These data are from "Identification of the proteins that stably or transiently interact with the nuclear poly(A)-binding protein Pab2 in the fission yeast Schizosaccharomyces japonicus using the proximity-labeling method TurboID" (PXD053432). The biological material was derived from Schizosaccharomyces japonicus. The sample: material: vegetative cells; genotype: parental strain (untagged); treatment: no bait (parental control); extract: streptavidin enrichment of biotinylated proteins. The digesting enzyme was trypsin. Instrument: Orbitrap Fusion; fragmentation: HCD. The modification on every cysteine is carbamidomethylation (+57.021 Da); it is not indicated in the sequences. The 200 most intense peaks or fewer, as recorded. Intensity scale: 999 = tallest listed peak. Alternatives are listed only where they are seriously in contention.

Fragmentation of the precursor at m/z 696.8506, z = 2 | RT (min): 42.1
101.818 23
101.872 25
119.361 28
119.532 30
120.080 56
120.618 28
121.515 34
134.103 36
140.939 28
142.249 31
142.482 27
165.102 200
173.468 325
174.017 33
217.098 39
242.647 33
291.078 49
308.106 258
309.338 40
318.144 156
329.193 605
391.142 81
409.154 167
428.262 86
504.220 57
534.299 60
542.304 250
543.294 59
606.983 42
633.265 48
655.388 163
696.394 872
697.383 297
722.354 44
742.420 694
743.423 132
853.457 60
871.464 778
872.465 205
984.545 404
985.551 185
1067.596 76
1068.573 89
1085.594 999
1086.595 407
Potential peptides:
1. FCTLESLNVPGR, almost certain, 99%
Elemental formula: C60H97N17O19S | Error: -0.1 ppm | Matched intensity: 69% | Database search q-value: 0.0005 | Source protein: Saccharopine dehydrogenase [NAD(+), L-lysine-forming] (lys3, B6K2C0) | Residues: 258-269 | Taxon: Schizosaccharomyces japonicus | Observed mass: 1391.687 Da | Stretches of unproven order: F1-C2, P10-R12
Matched peaks: 329.193 = y3 | 428.262 = y4 | 542.304 = y5 | 655.388 = y6 | 742.420 = y7 | 871.464 = y8 | 984.545 = y9 | 1085.594 = y10 | 308.106 = b2 | 409.154 = b3 | 853.457 = y8-H2O | 1068.573 = y10-NH3 | 534.299 = y10-H2O²⁺ | 391.142 = b3-H2O | 633.265 = b5-H2O | 120.080 = imm F | 743.423 = y7+i | 872.465 = y8+i | 985.551 = y9+i | 1086.595 = y10+i